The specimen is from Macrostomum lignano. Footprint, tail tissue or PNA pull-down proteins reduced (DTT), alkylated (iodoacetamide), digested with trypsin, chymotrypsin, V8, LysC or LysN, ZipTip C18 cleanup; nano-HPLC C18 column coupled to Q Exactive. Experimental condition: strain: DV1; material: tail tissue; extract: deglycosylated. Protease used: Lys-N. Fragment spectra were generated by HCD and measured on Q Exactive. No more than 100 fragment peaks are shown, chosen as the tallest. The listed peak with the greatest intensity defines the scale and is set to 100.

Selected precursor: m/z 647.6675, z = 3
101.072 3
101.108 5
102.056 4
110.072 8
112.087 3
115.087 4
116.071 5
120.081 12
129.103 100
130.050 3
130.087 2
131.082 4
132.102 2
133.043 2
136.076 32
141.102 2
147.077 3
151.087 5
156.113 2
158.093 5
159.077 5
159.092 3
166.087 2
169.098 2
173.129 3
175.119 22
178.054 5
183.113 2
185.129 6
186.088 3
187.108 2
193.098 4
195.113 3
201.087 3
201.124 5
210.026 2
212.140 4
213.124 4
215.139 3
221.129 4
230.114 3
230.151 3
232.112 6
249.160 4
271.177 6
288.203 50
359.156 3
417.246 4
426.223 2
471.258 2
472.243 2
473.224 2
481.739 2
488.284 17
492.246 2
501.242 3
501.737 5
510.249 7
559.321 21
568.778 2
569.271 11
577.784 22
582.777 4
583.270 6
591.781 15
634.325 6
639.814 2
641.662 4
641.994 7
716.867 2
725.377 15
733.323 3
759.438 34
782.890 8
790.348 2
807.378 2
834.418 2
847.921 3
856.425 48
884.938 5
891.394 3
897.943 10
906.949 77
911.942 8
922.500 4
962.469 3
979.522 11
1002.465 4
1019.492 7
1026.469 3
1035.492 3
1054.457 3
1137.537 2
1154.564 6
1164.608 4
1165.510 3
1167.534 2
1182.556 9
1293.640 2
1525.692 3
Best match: KTFDREGQGYISAAELR 99%
Modified residues: none
Calculated monoisotopic mass: 1939.9752 Da
Error: +2.8 ppm
Peak labels:
- 906.949: y(16)++
- 288.203: y(2)
- 856.425: y(15)++
- 759.438: y(7)
- 136.076: Y immonium
- 175.119: y(1)
- 559.321: y(5)
- 488.284: y(4)
- 591.781: b(10)++
- 725.377: y(13)++
- 120.081: F immonium
- 979.522: y(9)
- 897.943: y(16)-H2O++
- 1182.556: b(10)
- 782.890: y(14)++
- 641.994: precursor-NH3+++
- 510.249: b(9)++
- 1019.492: b(9)
- 271.177: y(2)-NH3
- 583.270: b(10)-NH3++
- 1154.564: a(10)
- 159.077: int. SA
- 158.093: y(1)-NH3
- 201.124: int. IS
- 501.737: b(9)-NH3++
- 101.108: a(1)
- 922.500: y(8)
- 1002.465: b(9)-NH3
- 213.124: b(2)-NH3
- 131.082: int. SA-CO
- 212.140: b(2)-H2O
- 417.246: y(3)
- 582.777: b(10)-H2O++
- 641.662: precursor-H2O+++
- 102.056: E immonium
- 1164.608: y(11)
- 230.151: b(2)
- 101.072: Q immonium
- 173.129: int. IS-CO
- 359.156: int. SAAE
- 962.469: b(8)
- 230.114: int. SAA
- 201.087: int. AE
- 112.087: R-NH3 immonium
- 501.242: b(9)-H2O++
- 186.088: int. GQ
- 834.418: b(7)
- 1293.640: y(12)
- 492.246: b(4)
- 183.113: int. IS-H2O
- 473.224: b(8)-NH3++
- 716.867: y(13)-NH3++
- 481.739: b(8)++
- 471.258: y(4)-NH3
- 639.814: b(11)-NH3++